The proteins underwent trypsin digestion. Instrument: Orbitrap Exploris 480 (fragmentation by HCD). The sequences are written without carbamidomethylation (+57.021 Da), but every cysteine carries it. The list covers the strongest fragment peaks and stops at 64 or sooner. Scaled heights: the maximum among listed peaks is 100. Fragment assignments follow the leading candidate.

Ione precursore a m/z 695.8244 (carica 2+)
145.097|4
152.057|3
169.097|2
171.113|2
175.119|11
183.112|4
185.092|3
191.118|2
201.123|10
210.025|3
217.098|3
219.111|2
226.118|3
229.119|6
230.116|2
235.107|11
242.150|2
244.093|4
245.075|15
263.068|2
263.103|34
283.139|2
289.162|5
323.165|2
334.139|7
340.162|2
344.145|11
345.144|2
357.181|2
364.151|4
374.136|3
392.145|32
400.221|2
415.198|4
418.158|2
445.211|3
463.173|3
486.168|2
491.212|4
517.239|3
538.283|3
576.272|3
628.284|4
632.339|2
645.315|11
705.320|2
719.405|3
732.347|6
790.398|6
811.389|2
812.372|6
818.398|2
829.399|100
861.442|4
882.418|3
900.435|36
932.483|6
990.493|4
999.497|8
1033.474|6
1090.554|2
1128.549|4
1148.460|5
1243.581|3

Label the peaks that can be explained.
175.119 (y1 +R), 645.315 (y5), 732.347 (y6 +S), 829.399 (y7 +P), 415.198 (y7++), 900.435 (y8 +A), 999.497 (y9 +V), 1128.549 (y10 +E), 1243.581 (y11 +D), 263.103 (b2 +FD), 392.145 (b3 +E), 491.212 (b4 +V), 628.284 (y5-NH3), 811.389 (y7-H2O), 812.372 (y7-NH3), 882.418 (y8-H2O), 374.136 (b3-H2O), 235.107 (a2), 364.151 (a3), 169.097 (internal-AP), 171.113 (internal-VA), 185.092 (internal-PS), 201.123 (internal-EV-CO), 229.119 (internal-EV), 245.075 (internal-DE), 340.162 (internal-PNQ), 344.145 (internal-DEV)

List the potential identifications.
FDEVAPSPNQMR (near certain)

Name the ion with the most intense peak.
At m/z 829.399: y7, corresponding to the last 7 residues (PSPNQMR), charge 1+.

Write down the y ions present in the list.
y1, y5, y6, y7, y8, y9, y10 and y11.